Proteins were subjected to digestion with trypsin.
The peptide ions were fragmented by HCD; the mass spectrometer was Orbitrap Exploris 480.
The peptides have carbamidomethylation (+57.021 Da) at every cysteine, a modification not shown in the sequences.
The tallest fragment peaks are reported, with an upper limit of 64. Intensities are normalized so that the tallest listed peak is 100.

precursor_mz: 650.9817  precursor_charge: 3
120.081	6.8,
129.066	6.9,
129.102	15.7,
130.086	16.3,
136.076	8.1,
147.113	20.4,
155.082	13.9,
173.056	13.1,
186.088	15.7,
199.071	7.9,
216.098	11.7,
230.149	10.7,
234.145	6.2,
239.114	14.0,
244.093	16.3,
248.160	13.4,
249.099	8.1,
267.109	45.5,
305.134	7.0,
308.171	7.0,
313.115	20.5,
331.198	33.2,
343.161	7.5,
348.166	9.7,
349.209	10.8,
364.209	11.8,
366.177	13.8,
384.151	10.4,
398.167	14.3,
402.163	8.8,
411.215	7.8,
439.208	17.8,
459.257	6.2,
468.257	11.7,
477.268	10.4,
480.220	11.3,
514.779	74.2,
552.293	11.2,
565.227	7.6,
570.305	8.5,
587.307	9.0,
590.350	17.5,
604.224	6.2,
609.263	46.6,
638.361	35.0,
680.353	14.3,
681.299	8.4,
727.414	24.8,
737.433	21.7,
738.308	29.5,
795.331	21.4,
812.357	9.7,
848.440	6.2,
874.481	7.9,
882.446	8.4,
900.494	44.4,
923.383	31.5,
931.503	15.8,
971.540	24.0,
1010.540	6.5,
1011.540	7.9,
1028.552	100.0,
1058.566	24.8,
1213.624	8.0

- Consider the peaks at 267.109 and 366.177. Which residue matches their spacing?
  They sit 99.068 apart, and that matches valine (V) (residue mass 99.068).

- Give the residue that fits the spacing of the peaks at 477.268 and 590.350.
  Gap of 113.082 observed, consistent with residue mass 113.084 for leucine or isoleucine (L/I).

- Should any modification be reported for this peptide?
  Modifications to report: none.

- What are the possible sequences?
  HEVNEEGQPGFHIQTTK
Estimated confidence: 0.99

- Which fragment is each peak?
  120.081 imm. F, 129.102 y1-H2O, 130.086 y1-NH3, 147.113 y1, 155.082 int. PG, 186.088 int. GQ, 216.098 int. NE-CO, 230.149 y2-H2O, 239.114 a2, 244.093 int. NE, 248.160 y2, 249.099 b2-H2O, 267.109 b2, 305.134 b5²⁺, 331.198 y3-H2O, 343.161 int. EVN, 348.166 b3-H2O, 349.209 y3, 364.209 y6²⁺, 366.177 b3, 398.167 b7²⁺, 439.208 int. PGFH, 459.257 y4-H2O, 477.268 y4, 480.220 b4, 514.779 y9²⁺, 552.293 int. PGFHI, 590.350 y5, 609.263 b5, 680.353 int. PGFHIQ, 681.299 b12²⁺, 727.414 y6, 738.308 b6, 795.331 b7, 874.481 y7, 923.383 b8, 931.503 y8, 1010.540 y9-H2O, 1011.540 y9-H2O iso1, 1028.552 y9, 1213.624 y11

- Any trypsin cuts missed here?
  The peptide contains none.

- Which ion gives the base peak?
  m/z 1028.552 is due to y9, that is, the last 9 residues (PGFHIQTTK), charge 1+.

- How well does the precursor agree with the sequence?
  With a calculated m/z of 650.9817, the error comes to +0.1 ppm.

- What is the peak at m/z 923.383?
  The m/z 923.383 peak is b8, meaning the first 8 residues (HEVNEEGQ), charge 1+.